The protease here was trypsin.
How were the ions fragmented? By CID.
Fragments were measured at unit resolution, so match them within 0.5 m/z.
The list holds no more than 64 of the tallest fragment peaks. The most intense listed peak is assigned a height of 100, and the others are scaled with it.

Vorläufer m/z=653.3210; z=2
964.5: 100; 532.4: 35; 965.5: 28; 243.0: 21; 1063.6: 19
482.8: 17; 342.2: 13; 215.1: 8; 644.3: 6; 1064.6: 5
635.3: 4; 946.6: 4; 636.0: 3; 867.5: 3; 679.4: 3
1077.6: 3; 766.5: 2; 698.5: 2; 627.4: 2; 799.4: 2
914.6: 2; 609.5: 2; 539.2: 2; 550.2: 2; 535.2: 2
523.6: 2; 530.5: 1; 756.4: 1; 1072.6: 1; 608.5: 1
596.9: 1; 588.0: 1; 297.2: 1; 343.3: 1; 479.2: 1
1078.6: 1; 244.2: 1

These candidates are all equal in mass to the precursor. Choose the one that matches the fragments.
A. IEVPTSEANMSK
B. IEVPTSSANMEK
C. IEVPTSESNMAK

Option A. b and y ions matched: 15 for A, 11 for B and 13 for C.

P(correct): 0.99
Ions assigned: 215.1 = a2, 243.0 = b2, 342.2 = b3, 482.8 = y9²⁺, 532.4 = y10²⁺, 627.4 = b6, 644.3 = precursor-H2O²⁺, 679.4 = y6, 756.4 = b7, 766.5 = y7, 799.4 = a8, 867.5 = y8, 946.6 = y9-H2O, 964.5 = y9, 965.5 = y9 M+1, 1063.6 = y10, 1064.6 = y10 M+1